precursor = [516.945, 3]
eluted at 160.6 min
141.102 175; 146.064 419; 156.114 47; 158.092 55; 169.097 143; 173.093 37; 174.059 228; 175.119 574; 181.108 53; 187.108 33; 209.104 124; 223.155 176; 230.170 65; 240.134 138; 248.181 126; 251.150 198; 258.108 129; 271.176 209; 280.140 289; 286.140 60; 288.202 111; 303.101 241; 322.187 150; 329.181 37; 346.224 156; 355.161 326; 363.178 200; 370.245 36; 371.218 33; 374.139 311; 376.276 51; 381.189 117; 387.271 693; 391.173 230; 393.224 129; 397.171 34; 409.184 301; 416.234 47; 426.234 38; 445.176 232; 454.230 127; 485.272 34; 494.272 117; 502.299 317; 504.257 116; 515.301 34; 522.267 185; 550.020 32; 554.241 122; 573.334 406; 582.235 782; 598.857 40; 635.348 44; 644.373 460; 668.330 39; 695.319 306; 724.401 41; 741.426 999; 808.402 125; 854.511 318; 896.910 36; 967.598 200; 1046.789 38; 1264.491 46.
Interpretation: [Acetyl]-MEAAHLLPAADVLR
Conf.: 99%
Modified residues: acetylation on the N-terminus
Formula: C68H113N19O20S
Backbone bonds with an ion: 13 of 13
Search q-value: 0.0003
Taxon: Homo sapiens
Measured neutral mass: 1547.813 Da
Stretches of unproven order: none
Interpreted peaks: y1 175.119, y2 288.202, y3 387.271, y4 502.299, y5 573.334, y6 644.373, y7 741.426, y7^2+ 371.218, y8 854.511, y9 967.598, b1 174.059, b2 303.101, b3 374.139, b4 445.176, b5 582.235, b6 695.319, b7 808.402, y1-17 158.092, y2-17 271.176, y3-17 370.245, y4-17 485.272, y7-17 724.401, a1 146.064, a5 554.241, int PA-28 141.102, int PA 169.097, int AH-28 181.108, int AH 209.104, int HL-28 223.155, int PAA 240.134, int HL 251.150, int AAD 258.108, int AAH 280.140, int ADV 286.140, int AHL 322.187, int PAAD 355.161, int AAHL 393.224, int EAAH 409.184, int PAADV 454.230

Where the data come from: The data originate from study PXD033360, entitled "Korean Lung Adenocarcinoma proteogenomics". The biological material was derived from Homo sapiens. Enzyme: trypsin. Acquired on Q Exactive with HCD.